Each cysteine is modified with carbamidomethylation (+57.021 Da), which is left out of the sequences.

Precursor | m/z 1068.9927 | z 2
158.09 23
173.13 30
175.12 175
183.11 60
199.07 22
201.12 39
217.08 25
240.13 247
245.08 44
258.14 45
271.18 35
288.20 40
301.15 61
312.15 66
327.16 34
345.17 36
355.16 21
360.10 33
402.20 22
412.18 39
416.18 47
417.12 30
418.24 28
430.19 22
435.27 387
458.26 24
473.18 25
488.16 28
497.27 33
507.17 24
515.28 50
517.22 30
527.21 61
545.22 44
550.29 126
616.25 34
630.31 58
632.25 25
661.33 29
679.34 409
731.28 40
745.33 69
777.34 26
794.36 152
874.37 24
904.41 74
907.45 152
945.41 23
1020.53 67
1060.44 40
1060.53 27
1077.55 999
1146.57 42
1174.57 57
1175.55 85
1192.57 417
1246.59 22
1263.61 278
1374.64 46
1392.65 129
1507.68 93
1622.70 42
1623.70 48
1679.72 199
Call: LSEKGDDEAN[+0.9840]GIIDEDFLR (secure, 99%)
Formula: C90H141N23O37; Source protein: Lysine--tRNA ligase (lysS, A5FIL3); Protein's organism: Flavobacterium johnsoniae; Precursor neutral mass: 2135.971 Da; Order not fixed by the main ion series: L1-S2
Labelled peaks: {"y(1)-NH3": 158.09, "a(2)": 173.13, "y(1)": 175.12, "b(2)-H2O": 183.11, "int. SE-H2O": 199.07, "b(2)": 201.12, "int. SE": 217.08, "int. EK-H2O": 240.13, "int. DE": 245.08, "int. EK": 258.14, "y(2)-NH3": 271.18, "y(2)": 288.20, "int. KGD": 301.15, "b(3)-H2O": 312.15, "int. SEK-H2O": 327.16, "int. SEK": 345.17, "int. DDE": 360.10, "int. SEKG": 402.20, "int. KGDD": 416.18, "int. GDDE": 417.12, "y(3)-NH3": 418.24, "int. EKGD": 430.19, "y(3)": 435.27, "b(4)": 458.26, "int. IDED": 473.18, "b(5)-H2O": 497.27, "int. DEDF": 507.17, "b(5)": 515.28, "y(4)": 550.29, "b(6)": 630.31, "y(5)-H2O": 661.33, "y(5)": 679.34, "b(7)": 745.33, "y(6)-NH3": 777.34, "y(6)": 794.36, "b(8)": 874.37, "y(16)^2": 904.41, "y(7)": 907.45, "b(9)": 945.41, "y(8)": 1020.53, "b(10)": 1060.44, "y(9)": 1077.55, "y(10)-H2O": 1174.57, "y(10)-NH3": 1175.55, "y(10)": 1192.57, "y(11)-NH3": 1246.59, "y(11)": 1263.61, "y(12)-H2O": 1374.64, "y(12)": 1392.65, "y(13)": 1507.68, "y(14)": 1622.70, "y(14) isotope": 1623.70, "y(15)": 1679.72}

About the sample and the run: Sample source (organism): Flavobacterium johnsoniae UW101. Enzyme used for proteolysis: trypsin. Instrument: Orbitrap Fusion Lumos.